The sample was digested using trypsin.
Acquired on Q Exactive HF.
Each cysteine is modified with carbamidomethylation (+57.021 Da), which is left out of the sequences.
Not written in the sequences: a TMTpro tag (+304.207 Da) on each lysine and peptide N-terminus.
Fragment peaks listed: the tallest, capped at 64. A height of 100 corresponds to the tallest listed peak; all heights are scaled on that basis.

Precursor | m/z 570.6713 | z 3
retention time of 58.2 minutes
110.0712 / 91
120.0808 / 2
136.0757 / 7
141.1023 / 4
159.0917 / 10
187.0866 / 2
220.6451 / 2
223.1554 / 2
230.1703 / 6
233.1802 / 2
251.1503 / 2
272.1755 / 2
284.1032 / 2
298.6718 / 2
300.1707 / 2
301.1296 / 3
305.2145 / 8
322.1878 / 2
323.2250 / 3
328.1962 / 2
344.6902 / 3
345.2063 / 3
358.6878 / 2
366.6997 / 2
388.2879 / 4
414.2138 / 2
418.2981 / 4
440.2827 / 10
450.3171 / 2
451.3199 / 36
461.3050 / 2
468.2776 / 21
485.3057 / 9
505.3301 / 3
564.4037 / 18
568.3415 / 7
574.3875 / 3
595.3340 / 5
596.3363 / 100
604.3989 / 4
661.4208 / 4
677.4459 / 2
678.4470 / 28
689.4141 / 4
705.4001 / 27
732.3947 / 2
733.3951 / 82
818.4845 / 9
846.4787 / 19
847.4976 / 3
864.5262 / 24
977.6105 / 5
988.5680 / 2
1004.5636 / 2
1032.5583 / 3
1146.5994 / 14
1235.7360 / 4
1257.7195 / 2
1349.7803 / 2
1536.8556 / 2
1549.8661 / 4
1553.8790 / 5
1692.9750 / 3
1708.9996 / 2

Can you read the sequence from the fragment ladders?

The precursor, m/z 570.6713 with charge state 3+, has neutral mass 1708.992 Da.

Reading from the C-terminal end, the y series starts at water plus a proton (19.018):
y1 451.3199: +432.3021 = K(+304.21)
y2 564.4037: +113.0838 = L/I
y3 678.4470: +114.0433 = N
y4 864.5262: +186.0792 = W
y5 977.6105: +113.0843 = L/I
From the last y ion to the whole peptide (MH+): 732.39 = an open gap

b ladder, read from the N-terminal end, beginning with a proton (1.007):
b1 468.2776: +467.2703 = Y with the terminal +304.21
b2 596.3363: +128.0587 = Q
b3 733.3951: +137.0588 = H
b4 846.4787: +113.0836 = L/I
b5 1032.5583: +186.0796 = W
b6 1146.5994: +114.0411 = N
Delta (MH+ - H2O - last b): 545.39 = tentatively K(+304.21) + L/I, order unknown

Match = YQHLWNIK, mass (calc.) = 1708.991 Da. Note that the steps do not separate L from I.

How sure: 0.99
Fragment assignments:
110.0712 → Imm-H
136.0757 → Imm-Y
159.0917 → Imm-W
223.1554 → HL-CO internal
251.1503 → HL internal
272.1755 → LW-CO internal
300.1707 → LW internal
301.1296 → WN internal
305.2145 → intact tag
358.6878 → b3-NH3++
414.2138 → LWN internal
440.2827 → a1
451.3199 → y1
468.2776 → b1
564.4037 → y2
568.3415 → a2
596.3363 → b2
661.4208 → y3-NH3
678.4470 → y3
705.4001 → a3
733.3951 → b3
818.4845 → a4
846.4787 → b4
847.4976 → y4-NH3
864.5262 → y4
977.6105 → y5
1004.5636 → a5
1032.5583 → b5
1146.5994 → b6